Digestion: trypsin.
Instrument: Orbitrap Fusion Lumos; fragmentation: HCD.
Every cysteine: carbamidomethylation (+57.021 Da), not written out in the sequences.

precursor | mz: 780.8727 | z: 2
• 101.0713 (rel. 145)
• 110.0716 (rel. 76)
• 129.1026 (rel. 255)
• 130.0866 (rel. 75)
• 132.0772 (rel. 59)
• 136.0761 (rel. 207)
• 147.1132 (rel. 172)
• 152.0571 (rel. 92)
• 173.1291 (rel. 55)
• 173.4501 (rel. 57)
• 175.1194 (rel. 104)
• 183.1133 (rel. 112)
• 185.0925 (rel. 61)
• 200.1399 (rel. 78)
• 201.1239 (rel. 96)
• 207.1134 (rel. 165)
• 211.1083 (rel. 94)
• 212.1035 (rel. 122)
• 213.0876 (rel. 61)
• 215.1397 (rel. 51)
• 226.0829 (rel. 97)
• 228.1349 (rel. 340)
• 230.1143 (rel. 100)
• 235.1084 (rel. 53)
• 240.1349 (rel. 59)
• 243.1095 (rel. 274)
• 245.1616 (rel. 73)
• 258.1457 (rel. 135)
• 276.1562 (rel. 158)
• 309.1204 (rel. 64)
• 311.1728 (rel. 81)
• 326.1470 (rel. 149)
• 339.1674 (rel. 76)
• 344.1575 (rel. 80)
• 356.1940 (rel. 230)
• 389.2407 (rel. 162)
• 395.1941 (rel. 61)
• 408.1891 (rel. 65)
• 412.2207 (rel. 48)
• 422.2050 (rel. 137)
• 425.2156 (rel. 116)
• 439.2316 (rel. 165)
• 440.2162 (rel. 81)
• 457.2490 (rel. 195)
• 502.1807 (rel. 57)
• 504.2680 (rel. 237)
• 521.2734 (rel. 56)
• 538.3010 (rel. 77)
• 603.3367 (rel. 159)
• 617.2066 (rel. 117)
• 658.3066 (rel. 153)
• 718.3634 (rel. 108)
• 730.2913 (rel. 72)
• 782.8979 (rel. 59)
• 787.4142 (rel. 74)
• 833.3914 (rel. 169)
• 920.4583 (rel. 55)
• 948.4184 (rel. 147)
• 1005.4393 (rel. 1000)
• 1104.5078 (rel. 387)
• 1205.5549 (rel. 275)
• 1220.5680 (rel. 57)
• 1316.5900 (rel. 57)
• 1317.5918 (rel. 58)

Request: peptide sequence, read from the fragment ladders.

The uncharged mass of the precursor at m/z 780.8727 (2+) is 1559.731 Da.

For the y series, read from the C-terminus and start from water plus a proton (19.018):
y1 147.1132: +128.0954 = K
y2 276.1562: +129.0430 = E
y3 389.2407: +113.0845 = L/I
y4 504.2680: +115.0273 = D
y5 603.3367: +99.0687 = V
y6 718.3634: +115.0267 = D
y7 833.3914: +115.0280 = D
y8 948.4184: +115.0270 = D
y9 1005.4393: +57.0209 = G
y10 1104.5078: +99.0685 = V
y11 1205.5549: +101.0471 = T
Delta mass, final y ion to intact peptide (MH+): 355.18 = residues left unassigned

b ions: N-terminus first, starting mass one proton (1.007):
b2 228.1349: +227.1276 = tentatively A + R, or L/I + N, or Q + V, order unknown
b3 356.1940: +128.0591 = Q

Putting the steps together: <227.1276>QTVGDDDVDLEK. This is not a full sequence. Any L could be I.

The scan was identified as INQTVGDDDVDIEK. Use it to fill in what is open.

The gap of 227.1276 is IN, calculated 227.127.
Peptide mass: 1559.731 Da (calculated).

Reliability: 0.99
Ions assigned:
ion	m/z
immonium Q	101.0713
y1-H2O	129.1026
y1-NH3	130.0866
y1	147.1132
TV-CO internal	173.1291
TV-H2O internal	183.1133
a2	200.1399
TV internal	201.1239
b2-NH3	211.1083
QT-H2O internal	212.1035
b2	228.1349
QT internal	230.1143
NQ internal	243.1095
y2-H2O	258.1457
y2	276.1562
NQT-H2O internal	326.1470
b3-NH3	339.1674
NQT internal	344.1575
b3	356.1940
y3	389.2407
b4-H2O	439.2316
b4-NH3	440.2162
y4	504.2680
b5-H2O	538.3010
y5	603.3367
y12-H2O++	658.3066
y6	718.3634
y7	833.3914
y8	948.4184
y9	1005.4393
y10	1104.5078
y11	1205.5549
y12-NH3	1316.5900
y12-NH3 M+1	1317.5918